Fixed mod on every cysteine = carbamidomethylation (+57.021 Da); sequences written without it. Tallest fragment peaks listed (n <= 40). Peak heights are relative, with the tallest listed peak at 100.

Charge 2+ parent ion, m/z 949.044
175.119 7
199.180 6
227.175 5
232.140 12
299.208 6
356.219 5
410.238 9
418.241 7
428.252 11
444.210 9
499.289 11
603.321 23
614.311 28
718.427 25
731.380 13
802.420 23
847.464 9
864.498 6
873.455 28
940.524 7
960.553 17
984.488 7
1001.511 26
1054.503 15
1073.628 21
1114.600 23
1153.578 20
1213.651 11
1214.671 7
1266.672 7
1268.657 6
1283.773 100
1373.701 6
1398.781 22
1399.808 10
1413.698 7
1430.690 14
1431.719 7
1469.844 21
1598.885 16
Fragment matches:
m/z 175.119: y1+
m/z 718.427: y6+
m/z 847.464: y7+
m/z 960.553: y8+
m/z 1073.628: y9+
m/z 1283.773: y11+
m/z 1398.781: y12+
m/z 1469.844: y13+
m/z 1598.885: y14+
m/z 299.208: b3+
m/z 428.252: b4+
m/z 499.289: b5+
m/z 614.311: b6+
m/z 410.238: b4-H2O+
m/z 940.524: precursor-NH3++
m/z 199.180: IL-CO internal
m/z 227.175: IL internal
m/z 356.219: LLE internal
m/z 444.210: KEAD internal
Suggested sequence: GLKEADPILLEPIYGLR [very high]
Modified residues: none
Chemical formula: C88H145N21O25
Monoisotopic mass: 1896.0720 Da
Explained intensity: 55%
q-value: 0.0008
Protein: Elongation factor G (fusA, E6MJ20)
Location: 588-604
Taxon: Pseudoramibacter alactolyticus
Measured neutral mass: 1896.073 Da
Order not shown by the fragments: G1-K3, P7-I8, P12-L16

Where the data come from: Species listed for the study: Anaerostipes caccae and Pseudoramibacter alactolyticus. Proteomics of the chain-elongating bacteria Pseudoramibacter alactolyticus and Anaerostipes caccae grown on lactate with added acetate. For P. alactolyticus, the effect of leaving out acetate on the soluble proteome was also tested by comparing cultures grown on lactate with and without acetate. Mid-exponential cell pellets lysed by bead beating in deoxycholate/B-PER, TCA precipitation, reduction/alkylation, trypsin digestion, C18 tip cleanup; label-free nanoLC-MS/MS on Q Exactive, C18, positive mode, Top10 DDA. The sample: material: cells; time: mid-exponential phase. enzyme=trypsin. Peptides were fragmented with HCD and the spectra were recorded on Q Exactive.